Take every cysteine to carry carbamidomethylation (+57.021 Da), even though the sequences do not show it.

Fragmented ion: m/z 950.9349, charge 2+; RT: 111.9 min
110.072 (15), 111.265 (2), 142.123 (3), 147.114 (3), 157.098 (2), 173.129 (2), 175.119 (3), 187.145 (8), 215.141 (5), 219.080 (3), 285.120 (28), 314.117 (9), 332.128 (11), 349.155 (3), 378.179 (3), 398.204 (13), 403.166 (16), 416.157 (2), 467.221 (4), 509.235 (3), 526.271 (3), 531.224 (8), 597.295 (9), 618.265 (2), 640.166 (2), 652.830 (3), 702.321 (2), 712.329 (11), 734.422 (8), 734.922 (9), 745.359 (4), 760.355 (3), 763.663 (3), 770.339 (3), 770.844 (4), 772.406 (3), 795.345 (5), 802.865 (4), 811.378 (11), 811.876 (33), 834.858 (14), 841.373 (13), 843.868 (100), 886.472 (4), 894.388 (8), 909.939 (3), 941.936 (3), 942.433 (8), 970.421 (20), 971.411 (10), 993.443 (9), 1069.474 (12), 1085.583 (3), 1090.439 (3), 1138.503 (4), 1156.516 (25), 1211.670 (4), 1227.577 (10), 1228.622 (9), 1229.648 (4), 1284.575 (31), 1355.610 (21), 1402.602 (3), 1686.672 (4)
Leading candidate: LTPSM(ox)AGASVEEDAQLHE
ID confidence: 0.99
Mods: oxidation on M5
Calculated monoisotopic mass: 1899.8520 Da
Mass error: +1.7 ppm
Bond coverage: 14 of 17
From protein: Glycerate kinase (GLYCTK, Q8IVS8)
Precursor neutral mass: 1899.855 Da
Order not shown by the fragments: S4-M5, G7-A8, H17-E18
Ion assignments: 110.072 [Imm-H], 187.145 [a(2)], 215.141 [b(2)], 219.080 [internal-M(ox)A], 285.120 [y(2)], 314.117 [internal-PSM(ox)-H2O], 332.128 [internal-PSM(ox)], 398.204 [y(3)], 403.166 [internal-PSM(ox)A], 509.235 [y(4)-NH3], 526.271 [y(4)], 531.224 [internal-PSM(ox)AGA], 597.295 [y(5)], 712.329 [y(6)], 745.359 [b(8)], 795.345 [y(15)++], 811.876 [y(16)-CH4SO++], 834.858 [y(16)-H2O++], 841.373 [y(7)], 843.868 [y(16)++], 894.388 [y(17)++], 941.936 [precursor-H2O++], 942.433 [precursor-NH3++], 970.421 [y(8)], 1069.474 [y(9)], 1138.503 [y(10)-H2O], 1156.516 [y(10)], 1284.575 [y(12)], 1355.610 [y(13)]

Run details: Source organism: Homo sapiens. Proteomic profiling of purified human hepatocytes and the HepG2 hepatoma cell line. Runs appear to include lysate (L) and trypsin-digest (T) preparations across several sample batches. Sample conditions: method: Q Exactive, LC-MS/MS. The fragments were produced by HCD.